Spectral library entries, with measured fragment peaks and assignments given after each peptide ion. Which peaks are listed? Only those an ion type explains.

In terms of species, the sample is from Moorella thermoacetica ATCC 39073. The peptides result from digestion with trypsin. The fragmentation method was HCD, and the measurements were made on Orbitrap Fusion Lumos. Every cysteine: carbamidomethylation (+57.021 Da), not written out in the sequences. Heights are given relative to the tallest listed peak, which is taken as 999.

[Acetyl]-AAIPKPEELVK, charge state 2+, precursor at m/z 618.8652
129.102   422 y(1)-H2O
130.087   124 y(1)-NH3
147.113   233 y(1)
185.092   176 b(2)
246.181   80 y(2)
270.180   110 a(3)
298.176   86 b(3)
469.231   76 int. PEEL
470.279   236 y(8) 2+
488.312   50 y(4)
694.378   173 int. PKPEEL
714.404   523 y(6)
842.496   85 y(7)
939.551   999 y(8)
Chance of being right: 0.99

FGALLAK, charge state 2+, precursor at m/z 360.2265
120.081   999 Imm-F
129.102   174 y(1)-H2O
130.087   103 y(1)-NH3
147.113   180 y(1)
177.102   118 a(2)
200.140   67 y(2)-H2O
201.124   38 y(2)-NH3
205.097   185 b(2)
218.150   347 y(2)
242.150   356 int. GAL
276.134   78 b(3)
298.213   70 int. ALL
331.233   195 y(3)
355.235   115 int. GALL
444.317   86 y(4)
515.355   111 y(5)
572.377   449 y(6)
Chance of being right: 0.99